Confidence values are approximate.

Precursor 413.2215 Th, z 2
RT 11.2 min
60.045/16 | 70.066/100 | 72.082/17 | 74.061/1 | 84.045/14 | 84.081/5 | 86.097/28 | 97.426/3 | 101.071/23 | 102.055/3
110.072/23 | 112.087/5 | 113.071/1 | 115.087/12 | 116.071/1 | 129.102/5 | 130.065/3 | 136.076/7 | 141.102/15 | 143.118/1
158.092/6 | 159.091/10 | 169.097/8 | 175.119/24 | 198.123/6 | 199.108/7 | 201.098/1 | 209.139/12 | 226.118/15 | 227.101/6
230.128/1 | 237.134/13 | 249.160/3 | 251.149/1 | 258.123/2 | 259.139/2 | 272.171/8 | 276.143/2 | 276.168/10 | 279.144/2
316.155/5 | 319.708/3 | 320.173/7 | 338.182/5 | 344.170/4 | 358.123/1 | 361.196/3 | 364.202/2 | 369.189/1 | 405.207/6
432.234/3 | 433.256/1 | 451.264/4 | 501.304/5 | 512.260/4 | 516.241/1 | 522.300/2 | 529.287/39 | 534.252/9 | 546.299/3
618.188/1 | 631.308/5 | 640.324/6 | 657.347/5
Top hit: APQPAWR
Assignment confidence: highly likely
Modifications: none | Formula: C38H56N12O9 | Monoisotopic mass: 824.4293 Da | Error: -1.1 ppm | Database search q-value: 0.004 | From protein: Osteoclast-associated immunoglobulin-like receptor (OSCAR, Q8IYS5) | Taxon: Homo sapiens | Observed mass: 824.428 Da | Residues the ladder does not order: A1-P2
Fragment matches:
60.045/16 unassigned | 70.066/100 imm P | 72.082/17 unassigned | 74.061/1 unassigned | 84.045/14 imm Q-17 | 84.081/5 unassigned | 86.097/28 unassigned | 97.426/3 unassigned | 101.071/23 imm Q | 102.055/3 unassigned
110.072/23 unassigned | 112.087/5 imm R-17 | 113.071/1 unassigned | 115.087/12 unassigned | 116.071/1 unassigned | 129.102/5 unassigned | 130.065/3 unassigned | 136.076/7 unassigned | 141.102/15 a2 | 143.118/1 unassigned
158.092/6 y1-17 | 159.091/10 imm W | 169.097/8 b2 | 175.119/24 y1 | 198.123/6 internal-PQ-28 | 199.108/7 unassigned | 201.098/1 unassigned | 209.139/12 unassigned | 226.118/15 internal-PQ | 227.101/6 unassigned
230.128/1 internal-AW-28 | 237.134/13 unassigned | 249.160/3 unassigned | 251.149/1 unassigned | 258.123/2 internal-AW | 259.139/2 unassigned | 272.171/8 unassigned | 276.143/2 unassigned | 276.168/10 unassigned | 279.144/2 b3-18
316.155/5 unassigned | 319.708/3 unassigned | 320.173/7 unassigned | 338.182/5 unassigned | 344.170/4 y2-17 | 358.123/1 unassigned | 361.196/3 y2 | 364.202/2 unassigned | 369.189/1 y6-17^2+ | 405.207/6 unassigned
432.234/3 y3 | 433.256/1 unassigned | 451.264/4 unassigned | 501.304/5 unassigned | 512.260/4 y4-17 | 516.241/1 unassigned | 522.300/2 unassigned | 529.287/39 y4 | 534.252/9 unassigned | 546.299/3 unassigned
618.188/1 unassigned | 631.308/5 unassigned | 640.324/6 y5-17 | 657.347/5 y5

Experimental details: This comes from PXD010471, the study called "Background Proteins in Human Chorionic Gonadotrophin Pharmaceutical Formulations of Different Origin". The sample was obtained from Homo sapiens. The proteins underwent trypsin digestion. Fragmentation was carried out by HCD, with Q Exactive as the instrument.